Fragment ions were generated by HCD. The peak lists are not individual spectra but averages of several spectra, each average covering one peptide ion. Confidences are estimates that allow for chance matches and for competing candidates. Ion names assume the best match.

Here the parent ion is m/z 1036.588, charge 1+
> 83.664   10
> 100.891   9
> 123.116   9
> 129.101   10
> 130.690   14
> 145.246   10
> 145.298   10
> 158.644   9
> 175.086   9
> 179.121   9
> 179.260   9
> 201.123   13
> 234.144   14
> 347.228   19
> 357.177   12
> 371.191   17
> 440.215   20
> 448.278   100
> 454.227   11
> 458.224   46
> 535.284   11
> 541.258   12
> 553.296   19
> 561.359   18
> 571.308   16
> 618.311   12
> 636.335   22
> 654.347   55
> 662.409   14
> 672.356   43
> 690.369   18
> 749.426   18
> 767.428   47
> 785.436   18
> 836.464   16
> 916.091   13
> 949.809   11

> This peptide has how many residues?
Length: 10 residues.

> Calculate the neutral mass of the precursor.
1035.581 Da, calculated as (m/z − 1.00728) × 1.

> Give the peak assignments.
* 234.144 = y2
* 347.228 = y3
* 448.278 = y4
* 561.359 = y5
* 662.409 = y6
* 749.426 = y7
* 836.464 = y8
* 201.123 = b2
* 690.369 = b7
* 129.101 = y1-18
* 458.224 = b5-18
* 571.308 = b6-18
* 672.356 = b7-18
* 785.436 = b8-18

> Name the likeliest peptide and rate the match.
1. SLSSTLTLSK, 0.99

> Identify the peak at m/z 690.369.
The peak at m/z 690.369 is the ion b7, which here means the first 7 residues (SLSSTLT), charge 1+.

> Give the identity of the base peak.
Peak m/z 448.278 -> y4: the last 4 residues (TLSK), charge 1+.

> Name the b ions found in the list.
b2 and b7.

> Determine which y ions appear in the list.
y2, y3, y4, y5, y6, y7 and y8.